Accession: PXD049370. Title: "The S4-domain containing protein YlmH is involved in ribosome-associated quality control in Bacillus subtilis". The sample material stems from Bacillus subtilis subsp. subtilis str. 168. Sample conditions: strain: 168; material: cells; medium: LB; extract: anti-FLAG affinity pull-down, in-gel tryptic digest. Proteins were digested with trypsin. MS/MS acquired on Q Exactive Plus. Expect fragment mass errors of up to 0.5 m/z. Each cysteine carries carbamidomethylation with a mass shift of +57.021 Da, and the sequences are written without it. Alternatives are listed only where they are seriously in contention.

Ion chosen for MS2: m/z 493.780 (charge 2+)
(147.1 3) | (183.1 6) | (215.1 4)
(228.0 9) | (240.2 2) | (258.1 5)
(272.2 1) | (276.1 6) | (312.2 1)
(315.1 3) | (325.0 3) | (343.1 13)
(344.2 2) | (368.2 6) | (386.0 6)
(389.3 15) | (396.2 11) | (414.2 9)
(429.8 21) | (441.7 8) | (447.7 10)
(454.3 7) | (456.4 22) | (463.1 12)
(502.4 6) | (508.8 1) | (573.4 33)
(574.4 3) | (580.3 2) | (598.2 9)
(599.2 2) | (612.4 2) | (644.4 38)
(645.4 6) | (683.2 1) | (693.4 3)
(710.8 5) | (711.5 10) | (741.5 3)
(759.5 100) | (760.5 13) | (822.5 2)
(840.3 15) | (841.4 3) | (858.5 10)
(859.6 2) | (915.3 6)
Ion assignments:
y1 +K 147.1
y2 +E 276.1
y3 +L 389.3
y4 +L 502.4
y5 +A 573.4
y6 +A 644.4
y7 +D 759.5
y8 +V 858.5
y8 2+ 429.8
b3 +AGV 228.0
b4 +D 343.1
b5 +A 414.2
b7 +AL 598.2
b8 +L 711.5
b9 +E 840.3
y2-H2O 258.1
y7-H2O 741.5
b4-H2O 325.0
b5-H2O 396.2
b7-H2O 580.3
b8-H2O 693.4
b9-H2O 822.5
a4 315.1
y5 isotope 574.4
b7 isotope 599.2
y6 isotope 645.4
y7 isotope 760.5
y8 isotope 859.6
Best hit: AGVDAALLEK
Est. probability: 99%
Competing matches: none
Formula: C43H75N11O15; Monoisotopic mass: 985.5444 Da; Bonds covered: 8 of 9; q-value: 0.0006; Termini: one end was not made by the enzyme